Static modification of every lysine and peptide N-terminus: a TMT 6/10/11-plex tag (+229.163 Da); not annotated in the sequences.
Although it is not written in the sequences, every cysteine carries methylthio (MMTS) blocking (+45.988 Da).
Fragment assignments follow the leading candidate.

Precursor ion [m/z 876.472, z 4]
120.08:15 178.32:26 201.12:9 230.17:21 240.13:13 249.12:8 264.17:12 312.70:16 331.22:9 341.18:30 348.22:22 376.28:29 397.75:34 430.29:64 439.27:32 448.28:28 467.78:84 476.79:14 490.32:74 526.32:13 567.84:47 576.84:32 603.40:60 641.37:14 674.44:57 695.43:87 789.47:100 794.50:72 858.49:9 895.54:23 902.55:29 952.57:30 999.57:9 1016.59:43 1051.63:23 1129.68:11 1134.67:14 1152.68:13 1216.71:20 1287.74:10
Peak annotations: 120.08 immonium F | 201.12 int. VT | 230.17 intact tag | 249.12 int. TF | 331.22 b1 | 376.28 y1 | 430.29 b2 | 490.32 y2 | 603.40 y3 | 674.44 y4 | 695.43 b5 | 789.47 y5 | 794.50 b6 | 895.54 b7 | 902.55 y6 | 952.57 b8 | 999.57 y7-NH3 | 1016.59 y7 | 1051.63 b9 | 1129.68 y8 | 1134.67 b10-H2O | 1152.68 b10 | 1216.71 y9 | 1287.74 y10
Possible identities: {"TVPPAVTGVTFLSGGQSEEEASINLN[+0.9840]AINK": "99%"}
Modifications: deamidation on N26 | Calculated monoisotopic mass: 3501.8608 Da | Share of listed intensity explained: 66% | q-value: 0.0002 | Species: Mus musculus | Residues whose order the peaks leave open: P3-A5, F11-E20

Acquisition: Organism(s): Mus musculus. Sample details: strain: C57BL/6J; material: quadriceps muscle; extract: TiO2 phosphopeptide enrichment (acetyl-lysine flow-through); sex: female; mixed groups: young, aged, aged + Corylin, pooled reference. Proteolysis: trypsin. The experiment used Orbitrap Fusion Lumos as its mass spectrometer.